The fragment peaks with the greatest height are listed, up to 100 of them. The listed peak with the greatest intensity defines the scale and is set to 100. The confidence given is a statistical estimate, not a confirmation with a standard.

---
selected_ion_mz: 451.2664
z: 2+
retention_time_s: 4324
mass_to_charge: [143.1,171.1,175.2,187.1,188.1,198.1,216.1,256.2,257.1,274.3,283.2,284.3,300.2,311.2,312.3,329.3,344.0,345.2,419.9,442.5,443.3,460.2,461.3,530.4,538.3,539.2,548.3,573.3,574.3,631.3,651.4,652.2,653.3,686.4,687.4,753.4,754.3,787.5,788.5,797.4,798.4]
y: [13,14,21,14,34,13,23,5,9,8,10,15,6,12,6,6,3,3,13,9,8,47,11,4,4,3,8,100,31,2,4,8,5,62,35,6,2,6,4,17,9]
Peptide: NTILWVR [confident]
Modified residues: none | Molecular formula: C42H68N12O10 | Explained intensity: 71% | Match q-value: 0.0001 | Measured neutral mass: 900.518 Da
Ion assignments: 175.2 (y1), 188.1 (a2), 198.1 (b2-H2O), 216.1 (b2), 256.2 (y2-H2O), 257.1 (y2-NH3), 274.3 (y2), 311.2 (b3-H2O), 329.3 (b3), 344.0 (y5 2+), 442.5 (prec-H2O 2+), 460.2 (y3), 461.3 (y3 iso1), 573.3 (y4), 574.3 (y4 iso1), 686.4 (y5), 687.4 (y5 iso1), 787.5 (y6)

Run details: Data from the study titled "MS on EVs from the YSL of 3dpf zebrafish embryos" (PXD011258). The biological material was derived from Danio rerio. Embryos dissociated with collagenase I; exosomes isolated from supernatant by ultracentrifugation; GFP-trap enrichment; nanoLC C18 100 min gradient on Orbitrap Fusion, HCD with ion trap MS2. The digestion used trypsin. Instrument: LTQ Orbitrap; fragmentation: HCD. Fragment m/z values are accurate only to about 0.5.